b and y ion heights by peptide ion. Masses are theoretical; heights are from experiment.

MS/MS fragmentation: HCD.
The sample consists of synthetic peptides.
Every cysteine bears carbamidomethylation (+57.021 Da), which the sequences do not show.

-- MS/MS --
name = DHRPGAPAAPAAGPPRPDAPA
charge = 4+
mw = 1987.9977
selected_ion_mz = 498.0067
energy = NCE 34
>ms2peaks
187.108: 100% (y2+) / 253.093: 4% (b2+) /
258.145: 3% (y3+) / 317.656: 9% (b6++) /
324.167: 2% (b10+++) / 366.183: 15% (b7++) /
401.701: 48% (b8++) / 409.194: 6% (b3+) /
410.719: 14% (y8++) / 437.220: 96% (b9++) /
439.230: 1% (y9++) / 485.746: 21% (b10++) /
507.267: 5% (b16+++) / 521.265: 32% (b11++) /
556.783: 8% (b12++) / 585.294: 6% (b13++) /
626.326: 1% (y6+) / 723.378: 15% (y7+) /
802.395: 8% (b8+) / 820.431: 7% (y8+) /
873.433: 30% (b9+) / 877.453: 5% (y9+) /
948.490: 2% (y10+)

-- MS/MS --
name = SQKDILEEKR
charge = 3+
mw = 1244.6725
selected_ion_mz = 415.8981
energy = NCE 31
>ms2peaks
152.111: 2% (y2++) / 175.119: 43% (y1+) /
216.098: 25% (b2+) / 216.632: 8% (y3++) /
230.114: 2% (b4++) / 281.153: 4% (y4++) /
286.656: 2% (b5++) / 303.214: 36% (y2+) /
337.695: 20% (y5++) / 343.198: 2% (b6++) /
344.193: 5% (b3+) / 394.237: 13% (y6++) /
432.257: 41% (y3+) / 451.751: 16% (y7++) /
459.220: 33% (b4+) / 515.798: 64% (y8++) /
561.299: 100% (y4+) / 572.304: 42% (b5+) /
579.828: 2% (y9++) / 674.383: 35% (y5+) /
685.388: 9% (b6+) / 787.467: 12% (y6+) /
902.494: 17% (y7+)

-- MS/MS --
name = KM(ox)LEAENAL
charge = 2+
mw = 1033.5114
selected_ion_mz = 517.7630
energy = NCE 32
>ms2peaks
132.102: 78% (y1+) / 203.139: 44% (y2+) /
276.138: 15% (b2+) / 359.676: 10% (b6++) /
389.222: 19% (b3+) / 416.697: 7% (b7++) /
452.216: 15% (b8++) / 518.264: 56% (b4+) /
589.301: 83% (b5+) / 718.344: 93% (b6+) /
832.387: 100% (b7+) / 903.424: 28% (b8+)

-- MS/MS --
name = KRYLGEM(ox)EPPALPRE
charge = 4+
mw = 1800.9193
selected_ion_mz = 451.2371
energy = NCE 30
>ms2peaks
148.060: 13% (y1+) / 201.111: 8% (y3++) /
257.653: 1% (y4++) / 304.162: 3% (y2+) /
341.698: 4% (y6++) / 341.836: 2% (b8+++) /
374.211: 1% (b6++) / 390.224: 7% (y7++) /
401.214: 100% (y3+) / 447.729: 13% (b7++) /
512.250: 52% (b8++) / 514.298: 20% (y4+) /
560.776: 49% (b9++) / 585.336: 23% (y5+) /
609.303: 8% (b10++) / 644.821: 42% (b11++) /
682.388: 18% (y6+) / 747.415: 2% (b6+) /
779.441: 2% (y7+) / 1023.493: 3% (b8+)

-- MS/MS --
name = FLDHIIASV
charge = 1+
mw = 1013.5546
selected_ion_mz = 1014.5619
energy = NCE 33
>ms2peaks
261.160: 3% (b2+) / 376.187: 3% (b3+) /
513.246: 100% (b4+) / 626.330: 76% (b5+) /
639.382: 2% (y6+) / 739.414: 26% (b6+) /
810.451: 11% (b7+) / 897.483: 2% (b8+)

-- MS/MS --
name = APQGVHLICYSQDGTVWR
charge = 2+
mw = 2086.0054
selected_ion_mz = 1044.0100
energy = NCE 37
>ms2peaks
169.097: 7% (b2+) / 175.119: 23% (y1+) /
297.156: 3% (b3+) / 354.177: 22% (b4+) /
361.198: 10% (y2+) / 453.246: 11% (b5+) /
460.267: 5% (y3+) / 561.314: 2% (y4+) /
590.305: 20% (b6+) / 618.336: 100% (y5+) /
703.389: 16% (b7+) / 733.363: 6% (y6+) /
816.473: 6% (b8+) / 817.891: 5% (y13++) /
861.421: 5% (y7+) / 948.453: 15% (y8+) /
976.503: 1% (b9+) / 1008.491: 2% (y17++) /
1111.517: 15% (y9+) / 1139.567: 1% (b10+) /
1271.547: 37% (y10+) / 1384.631: 40% (y11+) /
1497.715: 25% (y12+) / 1634.774: 16% (y13+) /
1733.843: 1% (y14+) / 1790.864: 5% (y15+) /
1918.923: 1% (y16+)

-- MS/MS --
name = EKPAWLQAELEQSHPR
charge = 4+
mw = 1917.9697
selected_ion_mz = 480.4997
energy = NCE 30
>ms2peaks
175.119: 15% (y1+) / 258.145: 12% (b2+) /
272.172: 100% (y2+) / 312.664: 5% (y5++) /
377.186: 17% (y6++) / 409.231: 21% (y3+) /
433.728: 44% (y7++) / 496.263: 37% (y4+) /
498.249: 18% (y8++) / 533.767: 66% (y9++) /
597.797: 6% (y10++) / 612.314: 36% (b5+) /
624.321: 56% (y5+) / 725.398: 7% (b6+) /
753.364: 54% (y6+) / 866.448: 29% (y7+) /
995.490: 15% (y8+)

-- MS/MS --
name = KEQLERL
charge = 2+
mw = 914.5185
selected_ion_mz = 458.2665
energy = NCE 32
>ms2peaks
132.102: 1% (y1+) / 258.145: 5% (b2+) /
288.203: 8% (y2+) / 386.203: 2% (b3+) /
392.719: 5% (b6++) / 417.246: 13% (y3+) /
499.287: 1% (b4+) / 530.330: 21% (y4+) /
628.330: 2% (b5+) / 658.388: 71% (y5+) /
787.431: 100% (y6+)